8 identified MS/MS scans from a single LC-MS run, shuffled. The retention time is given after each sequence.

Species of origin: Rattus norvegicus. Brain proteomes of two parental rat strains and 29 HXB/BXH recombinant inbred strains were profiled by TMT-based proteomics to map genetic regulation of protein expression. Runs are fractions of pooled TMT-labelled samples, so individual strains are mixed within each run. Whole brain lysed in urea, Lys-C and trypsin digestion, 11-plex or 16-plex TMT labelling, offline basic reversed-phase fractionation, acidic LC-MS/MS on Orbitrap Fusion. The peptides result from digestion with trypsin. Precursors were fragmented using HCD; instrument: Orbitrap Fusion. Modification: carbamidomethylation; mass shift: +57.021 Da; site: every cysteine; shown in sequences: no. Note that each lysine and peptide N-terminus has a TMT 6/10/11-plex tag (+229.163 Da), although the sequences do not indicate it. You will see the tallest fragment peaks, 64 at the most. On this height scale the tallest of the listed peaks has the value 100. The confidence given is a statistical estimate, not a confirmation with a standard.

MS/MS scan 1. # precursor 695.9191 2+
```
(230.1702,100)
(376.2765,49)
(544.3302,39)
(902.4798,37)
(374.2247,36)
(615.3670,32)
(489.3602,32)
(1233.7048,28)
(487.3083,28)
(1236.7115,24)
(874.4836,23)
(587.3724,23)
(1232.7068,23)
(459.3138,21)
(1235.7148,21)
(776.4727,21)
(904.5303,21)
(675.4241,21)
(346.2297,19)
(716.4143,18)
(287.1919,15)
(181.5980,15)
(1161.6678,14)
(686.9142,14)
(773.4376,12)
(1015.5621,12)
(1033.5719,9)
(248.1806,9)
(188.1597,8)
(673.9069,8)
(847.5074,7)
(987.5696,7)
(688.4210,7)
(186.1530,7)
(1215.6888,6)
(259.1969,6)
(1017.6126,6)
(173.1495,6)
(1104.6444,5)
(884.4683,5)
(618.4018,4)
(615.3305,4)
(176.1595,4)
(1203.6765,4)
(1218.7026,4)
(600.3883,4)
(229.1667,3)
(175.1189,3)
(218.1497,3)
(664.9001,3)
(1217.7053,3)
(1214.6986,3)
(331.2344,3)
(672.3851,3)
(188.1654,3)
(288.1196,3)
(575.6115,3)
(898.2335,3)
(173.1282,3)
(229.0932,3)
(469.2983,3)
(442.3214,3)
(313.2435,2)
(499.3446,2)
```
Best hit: GSLGATGELK [high, 99%]
What each peak is: 230.1702 is tag ion | 376.2765 is y1 | 544.3302 is b4 | 902.4798 is b8 | 374.2247 is b2 | 615.3670 is b5 | 489.3602 is y2 | 487.3083 is b3 | 874.4836 is a8 | 587.3724 is a5 | 459.3138 is a3 | 776.4727 is y5 | 904.5303 is y7 | 675.4241 is y4 | 346.2297 is a2 | 716.4143 is b6 | 287.1919 is b1 | 686.9142 is p-H2O++ | 773.4376 is b7 | 1015.5621 is b9 | 847.5074 is y6 | 987.5696 is a9 | 688.4210 is a6 | 259.1969 is a1 | 1017.6126 is y8 | 1104.6444 is y9 | 884.4683 is b8-H2O | 618.4018 is y3 | 600.3883 is y3-H2O | 288.1196 is int(TGE) | 469.2983 is b3-H2O
Retention time: 26.3 min

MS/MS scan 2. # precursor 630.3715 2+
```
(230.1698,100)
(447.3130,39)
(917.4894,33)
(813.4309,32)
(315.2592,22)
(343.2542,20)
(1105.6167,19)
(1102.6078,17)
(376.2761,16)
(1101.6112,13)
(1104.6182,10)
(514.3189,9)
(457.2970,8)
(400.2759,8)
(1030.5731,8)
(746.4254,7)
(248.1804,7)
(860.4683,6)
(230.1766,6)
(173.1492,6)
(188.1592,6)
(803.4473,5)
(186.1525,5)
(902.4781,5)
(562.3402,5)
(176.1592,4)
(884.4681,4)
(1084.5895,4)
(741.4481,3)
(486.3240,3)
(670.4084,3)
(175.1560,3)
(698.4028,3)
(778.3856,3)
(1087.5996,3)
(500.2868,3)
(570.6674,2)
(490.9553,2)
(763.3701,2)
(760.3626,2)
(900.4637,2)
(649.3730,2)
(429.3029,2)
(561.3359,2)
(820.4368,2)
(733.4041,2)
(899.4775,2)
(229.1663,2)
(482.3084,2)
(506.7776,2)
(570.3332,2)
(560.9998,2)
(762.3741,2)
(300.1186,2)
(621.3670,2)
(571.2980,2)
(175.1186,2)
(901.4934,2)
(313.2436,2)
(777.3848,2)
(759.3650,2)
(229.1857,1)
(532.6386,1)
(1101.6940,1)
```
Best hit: LGGGPSDAK [high, 99%]
What each peak is: 230.1698 is tag ion | 447.3130 is y2 | 917.4894 is y8 | 813.4309 is b7 | 315.2592 is a1 | 343.2542 is b1 | 376.2761 is y1 | 514.3189 is b4 | 457.2970 is b3 | 400.2759 is b2 | 746.4254 is y5 | 860.4683 is y7 | 803.4473 is y6 | 562.3402 is y3 | 884.4681 is b8 | 486.3240 is a4 | 670.4084 is a6 | 698.4028 is b6 | 900.4637 is y8-NH3 | 649.3730 is y4 | 429.3029 is a3 | 899.4775 is y8-H2O | 300.1186 is int(PSD) | 621.3670 is p-H2O++
Retention time: 18.7 min

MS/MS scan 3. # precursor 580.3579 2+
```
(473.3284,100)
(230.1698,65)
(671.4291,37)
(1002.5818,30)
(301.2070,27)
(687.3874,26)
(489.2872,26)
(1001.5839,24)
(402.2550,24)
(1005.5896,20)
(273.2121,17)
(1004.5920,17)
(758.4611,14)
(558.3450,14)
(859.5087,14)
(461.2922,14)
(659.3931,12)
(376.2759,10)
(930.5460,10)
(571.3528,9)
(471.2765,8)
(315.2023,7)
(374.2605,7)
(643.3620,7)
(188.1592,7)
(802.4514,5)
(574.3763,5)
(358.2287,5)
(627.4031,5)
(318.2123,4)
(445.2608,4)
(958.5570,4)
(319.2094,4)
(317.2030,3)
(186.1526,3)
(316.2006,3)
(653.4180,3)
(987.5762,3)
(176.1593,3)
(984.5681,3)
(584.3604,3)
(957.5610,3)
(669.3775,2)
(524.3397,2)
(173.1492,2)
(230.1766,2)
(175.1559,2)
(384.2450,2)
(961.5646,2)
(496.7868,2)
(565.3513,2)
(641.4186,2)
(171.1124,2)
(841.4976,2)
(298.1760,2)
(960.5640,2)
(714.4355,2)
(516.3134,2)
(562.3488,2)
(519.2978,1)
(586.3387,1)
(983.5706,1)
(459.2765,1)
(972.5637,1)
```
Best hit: ATSPTPK [high, 99%]
What each peak is: 473.3284 is y2 | 230.1698 is tag ion | 671.4291 is y4 | 301.2070 is b1 | 687.3874 is b5 | 489.2872 is b3 | 402.2550 is b2 | 273.2121 is a1 | 758.4611 is y5 | 558.3450 is a4 | 859.5087 is y6 | 461.2922 is a3 | 659.3931 is a5 | 376.2759 is y1 | 571.3528 is p-H2O++ | 471.2765 is b3-H2O | 374.2605 is a2 | 574.3763 is y3 | 653.4180 is y4-H2O | 669.3775 is b5-H2O | 384.2450 is b2-H2O | 841.4976 is y6-H2O | 586.3387 is b4
Retention time: 12.8 min

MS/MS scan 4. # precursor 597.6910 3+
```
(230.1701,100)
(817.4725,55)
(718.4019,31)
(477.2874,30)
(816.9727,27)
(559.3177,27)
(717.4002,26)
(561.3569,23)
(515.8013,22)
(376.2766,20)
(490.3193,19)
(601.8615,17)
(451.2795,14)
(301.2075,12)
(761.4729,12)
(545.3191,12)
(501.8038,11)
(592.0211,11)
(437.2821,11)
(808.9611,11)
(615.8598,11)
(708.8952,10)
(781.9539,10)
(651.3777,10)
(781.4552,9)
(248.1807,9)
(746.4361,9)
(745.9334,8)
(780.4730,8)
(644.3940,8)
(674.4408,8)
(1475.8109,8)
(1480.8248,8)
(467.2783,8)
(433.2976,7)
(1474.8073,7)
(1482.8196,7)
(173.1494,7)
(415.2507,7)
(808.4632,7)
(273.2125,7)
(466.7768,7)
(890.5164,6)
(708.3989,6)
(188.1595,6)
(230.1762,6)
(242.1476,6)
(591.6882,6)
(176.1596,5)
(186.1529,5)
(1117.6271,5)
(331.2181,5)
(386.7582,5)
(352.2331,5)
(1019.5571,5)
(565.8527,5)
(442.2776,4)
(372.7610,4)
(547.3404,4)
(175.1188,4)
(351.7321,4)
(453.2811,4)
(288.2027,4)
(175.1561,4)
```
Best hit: ANKEESLANK [high, 99%]
What each peak is: 230.1701 is tag ion | 559.3177 is b6++ | 561.3569 is y3 | 515.8013 is b5++ | 376.2766 is y1 | 490.3193 is y2 | 451.2795 is b4++ | 301.2075 is b1 | 761.4729 is y5 | 592.0211 is p-NH3+++ | 615.8598 is b7++ | 708.8952 is b9++ 13C | 651.3777 is b8++ | 746.4361 is y9++ 13C | 745.9334 is y9++ | 674.4408 is y4 | 415.2507 is b2 | 273.2125 is a1 | 890.5164 is y6 | 708.3989 is b9++ | 591.6882 is p-H2O+++ | 1117.6271 is b6 | 386.7582 is b3++ | 1019.5571 is y7 | 442.2776 is b4-H2O++
Retention time: 19.1 min

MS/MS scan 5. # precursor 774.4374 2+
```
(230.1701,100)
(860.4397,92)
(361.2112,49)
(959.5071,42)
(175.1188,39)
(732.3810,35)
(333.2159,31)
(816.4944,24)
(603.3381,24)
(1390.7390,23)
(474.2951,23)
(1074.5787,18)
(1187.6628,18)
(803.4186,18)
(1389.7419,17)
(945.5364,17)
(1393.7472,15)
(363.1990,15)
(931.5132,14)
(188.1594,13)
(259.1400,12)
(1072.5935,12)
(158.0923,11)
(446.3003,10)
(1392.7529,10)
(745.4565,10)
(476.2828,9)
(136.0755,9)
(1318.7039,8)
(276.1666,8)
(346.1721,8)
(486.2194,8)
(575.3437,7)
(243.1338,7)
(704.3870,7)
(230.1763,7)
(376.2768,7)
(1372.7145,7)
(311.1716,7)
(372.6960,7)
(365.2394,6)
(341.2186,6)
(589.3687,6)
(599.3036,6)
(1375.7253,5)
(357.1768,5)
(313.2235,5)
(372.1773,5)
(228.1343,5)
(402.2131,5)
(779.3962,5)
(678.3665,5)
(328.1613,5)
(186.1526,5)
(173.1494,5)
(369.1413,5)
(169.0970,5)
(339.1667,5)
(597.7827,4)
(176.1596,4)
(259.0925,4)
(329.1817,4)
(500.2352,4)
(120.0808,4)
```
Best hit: MIEEAGVIISTR [high, 99%]
What each peak is: 230.1701 is tag ion | 860.4397 is b6 | 361.2112 is b1 | 959.5071 is b7 | 175.1188 is y1 | 732.3810 is b4 | 333.2159 is a1 | 816.4944 is y8 | 603.3381 is b3 | 474.2951 is b2 | 1074.5787 is y10 | 1187.6628 is y11 | 803.4186 is b5 | 945.5364 is y9 | 363.1990 is y3 | 931.5132 is a7 | 259.1400 is y2-NH3 | 1072.5935 is b8 | 158.0923 is y1-NH3 | 446.3003 is a2 | 745.4565 is y7 | 476.2828 is y4 | 276.1666 is y2 | 346.1721 is y3-NH3 | 575.3437 is a3 | 243.1338 is int(IE) | 704.3870 is a4 | 341.2186 is int(AGVI) | 589.3687 is y5 | 357.1768 is int(EAGV) | 372.1773 is int(IEE) | 228.1343 is int(AGV) | 259.0925 is int(EE)
Retention time: 44.3 min

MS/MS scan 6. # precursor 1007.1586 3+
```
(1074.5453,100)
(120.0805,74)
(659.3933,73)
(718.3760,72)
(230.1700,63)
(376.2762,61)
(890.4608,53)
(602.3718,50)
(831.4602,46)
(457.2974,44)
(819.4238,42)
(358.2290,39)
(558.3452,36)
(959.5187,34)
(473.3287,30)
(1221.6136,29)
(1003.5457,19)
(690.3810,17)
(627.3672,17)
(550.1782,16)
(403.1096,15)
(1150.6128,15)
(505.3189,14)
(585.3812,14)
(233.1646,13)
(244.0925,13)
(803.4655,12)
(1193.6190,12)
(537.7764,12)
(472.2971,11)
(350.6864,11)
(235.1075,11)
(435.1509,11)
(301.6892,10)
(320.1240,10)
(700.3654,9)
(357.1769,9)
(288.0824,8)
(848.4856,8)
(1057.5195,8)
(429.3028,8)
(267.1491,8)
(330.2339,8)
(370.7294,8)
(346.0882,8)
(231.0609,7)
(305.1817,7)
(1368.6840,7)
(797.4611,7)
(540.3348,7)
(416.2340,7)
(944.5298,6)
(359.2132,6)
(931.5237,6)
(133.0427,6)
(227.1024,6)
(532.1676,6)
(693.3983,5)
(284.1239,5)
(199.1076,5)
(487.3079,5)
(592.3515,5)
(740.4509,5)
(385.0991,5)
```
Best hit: QVTCLQDFFGDDDVFIACGPEK [high, 99%]
What each peak is: 1074.5453 is b7 | 120.0805 is Imm-F | 659.3933 is y4 | 718.3760 is b4 | 230.1700 is tag ion | 376.2762 is y1 | 890.4608 is y6 | 602.3718 is y3 | 831.4602 is b5 | 457.2974 is b2 | 819.4238 is y5 | 358.2290 is b1 | 558.3452 is b3 | 959.5187 is b6 | 1221.6136 is b8 | 1003.5457 is y7 | 690.3810 is a4 | 403.1096 is int(GDDD) | 1150.6128 is y8 | 505.3189 is y2 | 244.0925 is int(QD) | 803.4655 is a5 | 1193.6190 is a8 | 435.1509 is int(FGDD) | 301.6892 is y3++ | 320.1240 is int(FGD) | 700.3654 is b4-H2O | 357.1769 is int(LQD) | 288.0824 is int(GDD) | 1057.5195 is b7-NH3 | 429.3028 is a2 | 330.2339 is a1 | 346.0882 is int(DDD) | 231.0609 is int(DD) | 1368.6840 is b9 | 540.3348 is b3-H2O | 931.5237 is a6 | 133.0427 is Imm-C(cam) | 227.1024 is int(PE) | 284.1239 is int(GPE) | 199.1076 is int(PE-CO) | 487.3079 is y2-H2O
Retention time: 62.4 min

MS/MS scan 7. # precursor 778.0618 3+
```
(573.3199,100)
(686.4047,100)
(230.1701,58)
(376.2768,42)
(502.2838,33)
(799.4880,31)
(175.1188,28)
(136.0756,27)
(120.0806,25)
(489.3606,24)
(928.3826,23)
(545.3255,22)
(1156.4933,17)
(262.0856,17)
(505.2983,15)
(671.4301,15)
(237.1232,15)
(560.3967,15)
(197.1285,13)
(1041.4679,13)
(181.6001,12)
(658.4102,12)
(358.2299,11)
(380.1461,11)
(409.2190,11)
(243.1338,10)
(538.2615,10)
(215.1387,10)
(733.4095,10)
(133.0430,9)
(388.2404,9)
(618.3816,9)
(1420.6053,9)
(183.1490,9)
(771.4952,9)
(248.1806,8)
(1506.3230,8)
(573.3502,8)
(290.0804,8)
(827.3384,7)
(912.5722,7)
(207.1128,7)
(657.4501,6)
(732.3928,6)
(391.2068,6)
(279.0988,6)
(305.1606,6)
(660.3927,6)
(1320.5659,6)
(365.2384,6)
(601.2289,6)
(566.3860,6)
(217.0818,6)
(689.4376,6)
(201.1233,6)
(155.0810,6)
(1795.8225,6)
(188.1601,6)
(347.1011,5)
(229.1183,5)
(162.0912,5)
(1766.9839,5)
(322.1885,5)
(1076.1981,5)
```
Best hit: SANALILTYDITCEESFR [high, 99%]
What each peak is: 573.3199 is b4 | 686.4047 is b5 | 230.1701 is tag ion | 502.2838 is b3 | 799.4880 is b6 | 175.1188 is y1 | 136.0756 is Imm-Y | 120.0806 is Imm-F | 928.3826 is y7 | 545.3255 is a4 | 1156.4933 is y9 | 262.0856 is int(TC) | 197.1285 is int(LT-H2O) | 1041.4679 is y8 | 658.4102 is a5 | 380.1461 is int(TYD) | 409.2190 is y3 | 538.2615 is y4 | 215.1387 is int(LT) | 133.0430 is Imm-C(cam) | 388.2404 is b2 | 1420.6053 is y11 | 771.4952 is a6 | 290.0804 is int(CE) | 827.3384 is y6 | 912.5722 is b7 | 391.2068 is y3-H2O | 279.0988 is int(YD) | 305.1606 is y2-NH3 | 217.0818 is int(ES) | 201.1233 is int(DI-CO) | 229.1183 is int(DI) | 322.1885 is y2
Retention time: 56.6 min

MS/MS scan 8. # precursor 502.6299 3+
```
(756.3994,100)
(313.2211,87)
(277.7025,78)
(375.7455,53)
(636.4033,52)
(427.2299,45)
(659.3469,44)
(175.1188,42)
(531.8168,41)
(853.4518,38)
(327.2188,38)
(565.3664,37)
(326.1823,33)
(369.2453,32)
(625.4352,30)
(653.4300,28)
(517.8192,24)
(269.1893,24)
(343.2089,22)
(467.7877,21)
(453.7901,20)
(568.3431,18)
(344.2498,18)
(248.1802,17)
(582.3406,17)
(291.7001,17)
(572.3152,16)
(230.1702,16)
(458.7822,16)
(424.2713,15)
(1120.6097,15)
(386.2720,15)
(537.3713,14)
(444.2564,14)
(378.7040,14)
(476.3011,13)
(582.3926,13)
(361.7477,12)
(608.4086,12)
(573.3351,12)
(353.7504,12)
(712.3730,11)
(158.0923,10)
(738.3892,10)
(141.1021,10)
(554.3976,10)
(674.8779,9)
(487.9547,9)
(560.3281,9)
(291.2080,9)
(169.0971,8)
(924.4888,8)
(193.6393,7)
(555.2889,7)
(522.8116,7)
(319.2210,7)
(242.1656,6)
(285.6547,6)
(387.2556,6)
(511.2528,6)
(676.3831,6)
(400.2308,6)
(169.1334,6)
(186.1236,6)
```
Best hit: RPVAPPSQTPAR [high, 99%]
What each peak is: 756.3994 is y7 | 375.7455 is b5++ | 636.4033 is b4-NH3 | 427.2299 is y8++ | 659.3469 is y6 | 175.1188 is y1 | 531.8168 is b8++ | 853.4518 is y8 | 327.2188 is b4++ | 565.3664 is b3-NH3 | 326.1823 is y3-NH3 | 625.4352 is a4 | 653.4300 is b4 | 343.2089 is y3 | 467.7877 is b7++ | 582.3406 is b9++ | 291.7001 is b3++ | 572.3152 is y5 | 230.1702 is tag ion | 458.7822 is b7-H2O++ | 424.2713 is b6++ | 1120.6097 is y11 | 386.2720 is b1 | 444.2564 is y4 | 378.7040 is y7++ | 582.3926 is b3 | 573.3351 is b9-H2O++ | 158.0923 is y1-NH3 | 738.3892 is y7-H2O | 141.1021 is int(AP-CO) | 554.3976 is a3 | 169.0971 is int(AP) | 924.4888 is y9 | 193.6393 is b1++ | 555.2889 is y5-NH3 | 522.8116 is b8-H2O++ | 242.1656 is b2++ | 511.2528 is int(PPSQT)
Retention time: 11.3 min